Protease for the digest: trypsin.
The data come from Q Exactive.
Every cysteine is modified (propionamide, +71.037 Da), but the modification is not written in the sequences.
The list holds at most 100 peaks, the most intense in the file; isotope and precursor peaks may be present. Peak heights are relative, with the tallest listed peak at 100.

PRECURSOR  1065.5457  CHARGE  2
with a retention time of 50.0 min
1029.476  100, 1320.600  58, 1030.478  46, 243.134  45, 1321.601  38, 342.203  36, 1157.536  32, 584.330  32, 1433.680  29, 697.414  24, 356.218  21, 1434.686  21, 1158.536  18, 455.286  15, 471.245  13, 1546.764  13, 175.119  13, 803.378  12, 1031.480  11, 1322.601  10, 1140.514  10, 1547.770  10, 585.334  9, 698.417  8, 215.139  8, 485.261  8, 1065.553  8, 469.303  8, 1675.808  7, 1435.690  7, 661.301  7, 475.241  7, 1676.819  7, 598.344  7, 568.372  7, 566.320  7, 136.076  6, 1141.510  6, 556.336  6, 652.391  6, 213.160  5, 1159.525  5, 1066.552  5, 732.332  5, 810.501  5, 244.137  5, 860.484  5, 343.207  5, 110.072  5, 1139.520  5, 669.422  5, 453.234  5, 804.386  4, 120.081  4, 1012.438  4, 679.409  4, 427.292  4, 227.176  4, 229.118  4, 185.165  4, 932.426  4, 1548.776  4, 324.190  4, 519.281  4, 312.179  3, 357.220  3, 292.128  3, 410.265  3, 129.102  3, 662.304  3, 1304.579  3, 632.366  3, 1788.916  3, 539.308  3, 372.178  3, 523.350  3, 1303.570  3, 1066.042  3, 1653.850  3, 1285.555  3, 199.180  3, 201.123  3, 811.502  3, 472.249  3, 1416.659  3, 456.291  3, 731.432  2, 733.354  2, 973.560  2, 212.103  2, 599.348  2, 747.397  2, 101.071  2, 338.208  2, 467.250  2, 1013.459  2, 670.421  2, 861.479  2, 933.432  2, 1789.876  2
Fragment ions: 101.071 (imm Q); 110.072 (imm H); 136.076 (imm Y); 175.119 (y1); 185.165 (int VL-28); 199.180 (int LL-28); 201.123 (int EV-28); 213.160 (int VL); 215.139 (a2); 227.176 (int LL); 229.118 (int EV); 243.134 (b2); 244.137 (b2 iso1); 292.128 (int YQ); 312.179 (y2); 324.190 (b3-18); 338.208 (int LEL-18); 342.203 (b3); 343.207 (b3 iso1); 356.218 (int LEL); 357.220 (int LEL iso1); 427.292 (a4); 455.286 (b4); 456.291 (b4 iso1); 469.303 (int LELL); 471.245 (int EVLE); 472.249 (int EVLE iso1); 475.241 (y3); 519.281 (int ELLY); 556.336 (a5); 566.320 (b5-18); 584.330 (b5); 585.334 (b5 iso1); 661.301 (y5); 662.304 (y5 iso1); 669.422 (a6); 670.421 (a6 iso1); 679.409 (b6-18); 697.414 (b6); 698.417 (b6 iso1); 803.378 (y7); 804.386 (y7 iso1); 810.501 (b7); 811.502 (b7 iso1); 932.426 (y8); 933.432 (y8 iso1); 973.560 (b8); 1029.476 (y9); 1030.478 (y9 iso1); 1031.480 (y9 iso2); 1065.553 (p(2+)); 1139.520 (y10-18); 1140.514 (y10-17); 1141.510 (y10-17 iso1); 1157.536 (y10); 1158.536 (y10 iso1); 1303.570 (y11-17); 1304.579 (y11-17 iso1); 1320.600 (y11); 1321.601 (y11 iso1); 1322.601 (y11 iso2); 1416.659 (y12-17); 1433.680 (y12); 1434.686 (y12 iso1); 1435.690 (y12 iso2); 1546.764 (y13); 1547.770 (y13 iso1); 1548.776 (y13 iso2); 1675.808 (y14); 1676.819 (y14 iso1)
Match: IEVLELLYQPEAAGEYHR
Probability: 0.99
Could also be: none in contention
Molecular formula: C97H148N24O30 | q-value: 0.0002